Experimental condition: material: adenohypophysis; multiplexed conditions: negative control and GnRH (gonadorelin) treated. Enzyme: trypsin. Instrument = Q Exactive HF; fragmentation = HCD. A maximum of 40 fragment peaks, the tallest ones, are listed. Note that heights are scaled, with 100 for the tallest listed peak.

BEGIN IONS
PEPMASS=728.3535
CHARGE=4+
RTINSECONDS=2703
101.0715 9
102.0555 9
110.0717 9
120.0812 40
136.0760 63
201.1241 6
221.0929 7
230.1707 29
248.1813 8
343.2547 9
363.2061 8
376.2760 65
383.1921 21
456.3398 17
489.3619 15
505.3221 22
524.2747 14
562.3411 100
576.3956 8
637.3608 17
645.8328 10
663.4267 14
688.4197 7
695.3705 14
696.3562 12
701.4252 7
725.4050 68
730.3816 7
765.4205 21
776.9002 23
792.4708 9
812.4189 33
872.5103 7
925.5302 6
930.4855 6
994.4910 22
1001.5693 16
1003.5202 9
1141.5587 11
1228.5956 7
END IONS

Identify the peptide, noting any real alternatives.
[TMT6plex]-FM[Oxidation]IQGGDFSNQNGTGGESIYGEK[TMT6plex]
Reliability: very strong, 99%

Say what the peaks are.
immonium Q (101.0715), immonium E (102.0555), immonium F (120.0812), immonium Y (136.0760), int(SI) (201.1241), int(YG) (221.0929), intact tag (230.1707), y_4²⁺ (363.2061), y_1 (376.2760), y_2 (505.3221), b_2 (524.2747), y_3 (562.3411), b_3 (637.3608), b_4-CH4SO (701.4252), y_4 (725.4050), b_4 (765.4205), y_6 (925.5302), b_7-CH4SO (930.4855), b_7 (994.4910), b_8 (1141.5587), b_9 (1228.5956)

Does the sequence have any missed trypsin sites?
Missed cleavages: none.